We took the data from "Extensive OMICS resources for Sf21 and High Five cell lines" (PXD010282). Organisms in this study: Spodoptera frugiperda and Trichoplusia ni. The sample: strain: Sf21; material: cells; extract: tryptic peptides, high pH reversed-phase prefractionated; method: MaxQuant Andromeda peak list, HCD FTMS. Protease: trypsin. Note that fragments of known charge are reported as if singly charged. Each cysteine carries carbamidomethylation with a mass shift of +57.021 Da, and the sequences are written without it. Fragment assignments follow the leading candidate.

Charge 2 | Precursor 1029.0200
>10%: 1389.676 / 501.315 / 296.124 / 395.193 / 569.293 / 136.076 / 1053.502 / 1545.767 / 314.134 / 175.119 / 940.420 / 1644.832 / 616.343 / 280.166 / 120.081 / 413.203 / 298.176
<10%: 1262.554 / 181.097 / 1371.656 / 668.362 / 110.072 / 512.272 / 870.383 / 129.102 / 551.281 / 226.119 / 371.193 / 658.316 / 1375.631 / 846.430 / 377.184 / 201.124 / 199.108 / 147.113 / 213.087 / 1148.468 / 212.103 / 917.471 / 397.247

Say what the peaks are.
[(175.119, "y_1"), (501.315, "y_5"), (616.343, "y_6"), (846.430, "y_8"), (917.471, "y_9"), (1389.676, "y_13"), (1545.767, "y_15"), (1644.832, "y_16"), (213.087, "b_2"), (314.134, "b_3"), (413.203, "b_4"), (512.272, "b_5"), (569.293, "b_6"), (668.362, "b_7"), (1371.656, "y_13-H2O"), (296.124, "b_3-H2O"), (395.193, "b_4-H2O"), (551.281, "b_6-H2O"), (181.097, "PT-H2O internal"), (199.108, "PT internal"), (201.124, "TV internal"), (212.103, "PN internal"), (280.166, "PTV-H2O internal"), (298.176, "PTV internal"), (397.247, "PTVV internal"), (120.081, "imm(F)")]

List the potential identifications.
DPTVVGVPNFNATEDAAALR (99%)

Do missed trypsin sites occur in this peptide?
None present.

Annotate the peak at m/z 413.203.
m/z 413.203, ion b_4, the first 4 residues (DPTV), charge 1+.

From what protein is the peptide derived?
Annexin (SFRICE_029942, A0A2H1W009, Spodoptera frugiperda), residues 6 to 25; number of other genes with the same peptide: 1.